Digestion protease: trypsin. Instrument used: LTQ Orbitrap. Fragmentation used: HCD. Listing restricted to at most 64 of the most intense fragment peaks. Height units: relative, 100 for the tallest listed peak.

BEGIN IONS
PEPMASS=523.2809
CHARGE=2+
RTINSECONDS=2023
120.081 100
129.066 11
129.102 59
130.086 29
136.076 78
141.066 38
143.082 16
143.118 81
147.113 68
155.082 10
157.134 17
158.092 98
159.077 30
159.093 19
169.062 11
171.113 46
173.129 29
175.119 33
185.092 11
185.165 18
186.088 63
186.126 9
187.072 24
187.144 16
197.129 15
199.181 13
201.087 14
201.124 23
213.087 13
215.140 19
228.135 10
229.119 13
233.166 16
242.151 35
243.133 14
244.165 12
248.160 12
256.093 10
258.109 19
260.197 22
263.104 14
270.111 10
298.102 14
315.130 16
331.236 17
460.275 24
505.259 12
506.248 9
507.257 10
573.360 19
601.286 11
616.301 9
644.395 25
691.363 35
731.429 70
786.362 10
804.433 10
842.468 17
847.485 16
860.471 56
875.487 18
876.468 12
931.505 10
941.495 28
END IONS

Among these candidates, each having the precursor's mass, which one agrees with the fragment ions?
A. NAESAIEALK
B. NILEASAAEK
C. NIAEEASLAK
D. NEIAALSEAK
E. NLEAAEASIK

Best fit: A
Matched b and y ion counts: 12 for A, 4 for B, 4 for C, 2 for D and 5 for E.

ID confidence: firm
Labelled peaks:
  129.102 y1-H2O
  130.086 y1-NH3
  147.113 y1
  158.092 a2
  169.062 b2-NH3
  186.088 b2
  260.197 y2
  298.102 b3-NH3
  315.130 b3
  331.236 y3
  460.275 y4
  573.360 y5
  644.395 y6
  731.429 y7
  786.362 b8
  842.468 y8-H2O
  860.471 y8
  931.505 y9